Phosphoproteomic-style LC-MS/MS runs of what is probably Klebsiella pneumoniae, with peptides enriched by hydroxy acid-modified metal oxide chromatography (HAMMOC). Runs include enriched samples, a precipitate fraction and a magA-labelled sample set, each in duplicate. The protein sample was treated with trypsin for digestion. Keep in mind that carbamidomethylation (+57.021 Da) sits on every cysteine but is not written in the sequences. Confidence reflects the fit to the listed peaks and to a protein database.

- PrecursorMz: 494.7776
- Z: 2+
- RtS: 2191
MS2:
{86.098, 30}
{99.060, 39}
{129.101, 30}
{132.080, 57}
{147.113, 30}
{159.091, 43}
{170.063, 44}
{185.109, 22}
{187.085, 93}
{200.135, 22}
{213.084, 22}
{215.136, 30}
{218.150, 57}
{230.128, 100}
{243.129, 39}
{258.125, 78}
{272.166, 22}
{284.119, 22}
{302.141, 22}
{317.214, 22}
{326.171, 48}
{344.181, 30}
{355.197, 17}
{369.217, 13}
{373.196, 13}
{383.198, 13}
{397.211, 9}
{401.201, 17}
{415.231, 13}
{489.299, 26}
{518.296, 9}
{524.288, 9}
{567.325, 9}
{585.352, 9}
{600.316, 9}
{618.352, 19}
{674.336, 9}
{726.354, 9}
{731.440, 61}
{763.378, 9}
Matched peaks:
y1 +K 147.113
y2 +A 218.150
y3 +V 317.214
y5 +TA 489.299
y6 +E 618.352
y7 +L 731.440
b2 +AW 258.125
y1-H2O 129.101
y2-H2O 200.135
y6-H2O 600.316
a2 230.128
internal LET-H2O 326.171
internal LET 344.181
internal ETAV 401.201
L/I immonium 86.098
W immonium 159.091
Shortlist:
#1 AWLETAVAK	99%
Mods: none | Theoretical neutral mass: 987.5389 Da | Intensity explained: 53% | Measured neutral mass: 987.541 Da | Order taken from the database: A1-W2, T5-A6